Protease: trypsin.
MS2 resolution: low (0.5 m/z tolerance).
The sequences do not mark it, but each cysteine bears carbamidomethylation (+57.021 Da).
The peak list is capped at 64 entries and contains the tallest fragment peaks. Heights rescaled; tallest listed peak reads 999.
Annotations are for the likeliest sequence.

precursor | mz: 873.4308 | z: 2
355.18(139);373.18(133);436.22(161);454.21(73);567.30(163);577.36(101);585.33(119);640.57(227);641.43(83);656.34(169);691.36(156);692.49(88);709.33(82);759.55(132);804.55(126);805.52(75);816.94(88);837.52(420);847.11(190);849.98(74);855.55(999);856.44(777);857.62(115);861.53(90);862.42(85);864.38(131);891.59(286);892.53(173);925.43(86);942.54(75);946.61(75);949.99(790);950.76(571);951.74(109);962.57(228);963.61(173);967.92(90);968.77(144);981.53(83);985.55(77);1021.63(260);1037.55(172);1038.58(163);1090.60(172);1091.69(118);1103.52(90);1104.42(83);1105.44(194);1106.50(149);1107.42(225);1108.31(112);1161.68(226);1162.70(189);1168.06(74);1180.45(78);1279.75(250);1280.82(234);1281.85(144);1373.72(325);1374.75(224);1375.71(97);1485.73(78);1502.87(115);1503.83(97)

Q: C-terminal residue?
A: K, lysine.

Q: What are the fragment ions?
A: y3 = 373.18, b4-H2O = 436.22, b4 = 454.21, b5-H2O = 567.30, y5 = 577.36, b5 = 585.33, b6 = 656.34, y6 = 691.36, y6+i = 692.49, y7 = 804.55, y7+i = 805.52, b8-H2O = 837.52, b8 = 855.55, parent-H2O²⁺ = 864.38, y8 = 891.59, y8+i = 892.53, b9-NH3 = 925.43, b9 = 942.54, y9 = 962.57, y9+i = 963.61, b10-H2O = 1037.55, y10 = 1090.60, y10+i = 1091.69, y11 = 1161.68, y11+i = 1162.70, b13 = 1373.72, b13+i = 1374.75, b14-NH3 = 1485.73, b14 = 1502.87

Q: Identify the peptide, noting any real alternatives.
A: (pyro)-QIQTMAQASLNGFEPK (prob. 99%)

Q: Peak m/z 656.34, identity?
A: The signal at m/z 656.34 is annotated b6: the first 6 residues (QIQTMA), charge 1+.

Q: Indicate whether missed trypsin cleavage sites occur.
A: None.